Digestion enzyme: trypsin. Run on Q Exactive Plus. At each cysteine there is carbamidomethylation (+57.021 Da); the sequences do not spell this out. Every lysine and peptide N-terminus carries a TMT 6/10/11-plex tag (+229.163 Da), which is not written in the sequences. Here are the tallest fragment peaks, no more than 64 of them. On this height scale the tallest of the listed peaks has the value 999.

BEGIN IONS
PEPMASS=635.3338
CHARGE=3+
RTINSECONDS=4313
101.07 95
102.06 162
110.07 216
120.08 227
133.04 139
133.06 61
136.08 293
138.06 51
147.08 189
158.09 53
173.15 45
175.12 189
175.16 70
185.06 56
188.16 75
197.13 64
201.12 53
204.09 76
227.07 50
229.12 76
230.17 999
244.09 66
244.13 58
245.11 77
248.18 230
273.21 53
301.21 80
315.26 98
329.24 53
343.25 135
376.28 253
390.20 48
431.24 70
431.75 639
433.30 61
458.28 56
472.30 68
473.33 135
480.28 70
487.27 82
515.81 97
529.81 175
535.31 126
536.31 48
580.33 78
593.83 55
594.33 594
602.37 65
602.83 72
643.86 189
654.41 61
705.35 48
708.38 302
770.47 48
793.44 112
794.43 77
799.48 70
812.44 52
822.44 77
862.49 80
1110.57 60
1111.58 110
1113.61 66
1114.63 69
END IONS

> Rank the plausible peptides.
KCDPVEVELDNQ
Confidence: very strong
Other possibilities: nothing close

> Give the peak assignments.
101.07 -> immonium Q | 102.06 -> immonium E | 133.04 -> immonium C(cam) | 147.08 -> y1 | 230.17 -> tag ion | 244.09 -> y2-NH3 | 431.75 -> b3++ | 480.28 -> b4++ | 529.81 -> b5++ | 594.33 -> b6++ | 643.86 -> b7++ | 708.38 -> b8++ | 822.44 -> b10++ | 862.49 -> b3

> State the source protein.
Joining chain of multimeric IgA and IgM (A0A9L0RV55), residues 287 to 298; it is shared, with other genes numbering 8.

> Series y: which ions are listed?
y1.